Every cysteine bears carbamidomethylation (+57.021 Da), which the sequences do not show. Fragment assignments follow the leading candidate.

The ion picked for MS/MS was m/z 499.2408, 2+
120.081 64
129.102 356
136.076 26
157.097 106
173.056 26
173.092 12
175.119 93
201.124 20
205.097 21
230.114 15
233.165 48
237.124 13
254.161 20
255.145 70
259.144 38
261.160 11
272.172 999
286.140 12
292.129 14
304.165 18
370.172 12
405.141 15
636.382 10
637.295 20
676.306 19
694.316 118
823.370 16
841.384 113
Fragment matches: 175.119 is y1 +R, 272.172 is y2 +P, 637.295 is y5 +SYD, 694.316 is y6 +G, 841.384 is y7 +F, 157.097 is b1 +[Carbamyl]-I, 304.165 is b2 +F, 823.370 is b7, 254.161 is y2-18, 255.145 is y2-17, 370.172 is y3-17, 676.306 is y6-18, 129.102 is a1, 205.097 is internal-FG, 292.129 is internal-FGS, 120.081 is imm F, 136.076 is imm Y
Top candidate: [Carbamyl]-IFGSYDPR
P(correct): 99%
Mods: carbamylation on the N-terminus
Formula: C45H64N12O14
Calculated mass: 996.4665 Da
Intensity explained: 90%
Bond coverage: 5 of 7
Protein match: Cathepsin G (CTSG, P08311)
Protein positions: 175-182
Observed mass: 996.467 Da
Residues the ladder does not order: S4-D6

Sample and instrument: The sample material stems from Homo sapiens. Conditions of this sample: clinical group: histologically normal; time: adult; material: monocytes; extract: basic reversed-phase peptide fractionation; method: basic reversed-phase fractionation, LTQ Orbitrap Elite; fraction: 15. Peptides were produced with trypsin as the protease. Dissociation method: HCD.